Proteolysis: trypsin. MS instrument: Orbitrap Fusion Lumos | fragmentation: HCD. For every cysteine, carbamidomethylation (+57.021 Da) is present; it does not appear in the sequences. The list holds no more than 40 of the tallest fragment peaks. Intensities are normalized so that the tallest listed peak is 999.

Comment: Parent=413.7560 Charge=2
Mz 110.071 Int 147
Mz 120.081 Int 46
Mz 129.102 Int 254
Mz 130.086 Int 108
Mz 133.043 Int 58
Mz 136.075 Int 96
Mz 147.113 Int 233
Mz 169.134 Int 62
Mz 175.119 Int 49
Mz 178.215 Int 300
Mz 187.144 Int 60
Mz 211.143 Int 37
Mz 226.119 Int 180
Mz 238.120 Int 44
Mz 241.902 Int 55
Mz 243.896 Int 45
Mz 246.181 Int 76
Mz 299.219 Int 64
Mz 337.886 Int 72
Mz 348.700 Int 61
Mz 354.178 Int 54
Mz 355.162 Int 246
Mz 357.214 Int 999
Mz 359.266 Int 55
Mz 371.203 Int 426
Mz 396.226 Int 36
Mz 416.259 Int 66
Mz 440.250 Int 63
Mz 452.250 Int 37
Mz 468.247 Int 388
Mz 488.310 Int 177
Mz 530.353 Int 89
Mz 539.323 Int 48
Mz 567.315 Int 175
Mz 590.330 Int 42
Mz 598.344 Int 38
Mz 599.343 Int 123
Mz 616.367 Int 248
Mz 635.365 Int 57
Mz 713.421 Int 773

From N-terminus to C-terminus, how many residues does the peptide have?
Residue count: 7.

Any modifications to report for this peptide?
Negative.

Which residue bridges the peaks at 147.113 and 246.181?
The distance between the peaks is 99.068, which fits the residue mass of valine (V), 99.068.

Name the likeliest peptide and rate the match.
IPQELVK [secure]

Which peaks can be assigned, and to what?
147.113: y1
246.181: y2
359.266: y3
488.310: y4
616.367: y5
713.421: y6
357.214: y6++
211.143: b2
468.247: b4
129.102: y1-H2O
130.086: y1-NH3
599.343: y5-NH3
348.700: y6-NH3++
440.250: a4
226.119: internal PQ
355.162: internal PQE
567.315: internal PQELV

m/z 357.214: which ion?
m/z 357.214 represents y6++, namely the last 6 residues (PQELVK), charge 2+.

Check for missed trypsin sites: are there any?
There are none.